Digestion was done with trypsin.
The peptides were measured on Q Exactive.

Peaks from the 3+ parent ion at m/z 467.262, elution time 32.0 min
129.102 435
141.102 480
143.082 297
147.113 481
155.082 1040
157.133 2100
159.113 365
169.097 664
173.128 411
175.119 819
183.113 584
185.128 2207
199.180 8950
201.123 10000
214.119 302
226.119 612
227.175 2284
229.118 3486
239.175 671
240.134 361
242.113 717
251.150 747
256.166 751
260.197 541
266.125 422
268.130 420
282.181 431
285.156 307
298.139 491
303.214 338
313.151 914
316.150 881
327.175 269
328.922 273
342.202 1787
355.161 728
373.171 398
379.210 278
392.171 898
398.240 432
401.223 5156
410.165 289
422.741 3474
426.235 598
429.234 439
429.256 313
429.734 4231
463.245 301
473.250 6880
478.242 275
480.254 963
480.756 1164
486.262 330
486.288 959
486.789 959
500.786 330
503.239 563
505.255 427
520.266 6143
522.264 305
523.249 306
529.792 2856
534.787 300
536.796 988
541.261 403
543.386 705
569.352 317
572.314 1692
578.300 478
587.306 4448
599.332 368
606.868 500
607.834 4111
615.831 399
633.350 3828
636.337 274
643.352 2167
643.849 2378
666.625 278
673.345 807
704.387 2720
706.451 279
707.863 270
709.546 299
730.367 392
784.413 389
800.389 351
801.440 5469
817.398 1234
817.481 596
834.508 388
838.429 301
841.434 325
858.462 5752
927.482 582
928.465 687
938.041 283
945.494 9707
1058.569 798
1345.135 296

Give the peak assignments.
147.113 y1
303.214 y2
463.245 y3
520.266 y4
633.350 y5
704.387 y6
801.440 y7
401.223 y7²⁺
858.462 y8
429.734 y8²⁺
945.494 y9
473.250 y9²⁺
1058.569 y10
529.792 y10²⁺
587.306 y11²⁺
643.849 y12²⁺
227.175 b2
342.202 b3
129.102 y1-H2O
503.239 y4-NH3
784.413 y7-NH3
841.434 y8-NH3
927.482 y9-H2O
928.465 y9-NH3
578.300 y11-H2O²⁺
199.180 a2
141.102 int PA-CO
155.082 int GP
157.133 int AL-CO
169.097 int PA
173.128 int IS-CO
183.113 int IS-H2O
185.128 int AL
201.123 int IS
226.119 int GPA
229.118 int LD
242.113 int SGP
282.181 int PAL
298.139 int DIS-H2O
313.151 int SGPA
316.150 int DIS
373.171 int DISG
429.234 int LDIS

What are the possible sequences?
ILDISGPALGC[Carbamidomethyl]RK
Est. probability: 0.99

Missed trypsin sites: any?
After R12; 1 in total.